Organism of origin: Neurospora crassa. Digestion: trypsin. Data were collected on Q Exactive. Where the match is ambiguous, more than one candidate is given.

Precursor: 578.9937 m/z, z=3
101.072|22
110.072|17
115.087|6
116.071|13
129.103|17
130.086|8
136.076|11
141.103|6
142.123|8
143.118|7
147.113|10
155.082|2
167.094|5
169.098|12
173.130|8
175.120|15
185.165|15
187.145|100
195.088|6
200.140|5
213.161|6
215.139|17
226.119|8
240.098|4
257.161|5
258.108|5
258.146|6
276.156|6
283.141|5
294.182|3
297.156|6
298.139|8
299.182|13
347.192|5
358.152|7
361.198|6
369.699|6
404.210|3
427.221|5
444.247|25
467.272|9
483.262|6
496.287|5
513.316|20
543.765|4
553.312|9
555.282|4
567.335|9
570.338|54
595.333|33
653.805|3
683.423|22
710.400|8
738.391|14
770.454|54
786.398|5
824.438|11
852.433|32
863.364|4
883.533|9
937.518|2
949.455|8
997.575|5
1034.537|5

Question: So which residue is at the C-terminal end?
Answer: R (arginine).

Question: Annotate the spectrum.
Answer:
- 101.07: imm(Q)
- 115.09: a2
- 141.10: internal PA-CO
- 155.08: internal GP
- 169.10: internal PA
- 175.12: y1
- 226.12: internal PQ
- 240.10: internal E[Methyl]N-H2O
- 257.16: y4++
- 258.11: internal E[Methyl]N
- 258.15: internal SLG
- 283.14: internal GPQ
- 297.16: internal PAQ
- 299.18: b3
- 369.70: b7++
- 467.27: b5
- 483.26: b9++
- 496.29: y4-NH3
- 513.32: y4
- 553.31: y5-NH3
- 567.34: a6
- 570.34: y5
- 595.33: b6
- 683.42: y6
- 710.40: a7
- 738.39: b7
- 770.45: y7
- 824.44: a8
- 852.43: b8
- 883.53: y8
- 997.58: y9
- 1034.54: b10-H2O

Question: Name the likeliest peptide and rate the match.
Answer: AARPAQE[Methyl]NISLGPQIR - 90%

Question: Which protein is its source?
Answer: Small ribosomal subunit protein uS11 (rps-14, P19115), residues 6 to 21.

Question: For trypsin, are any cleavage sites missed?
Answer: None were missed.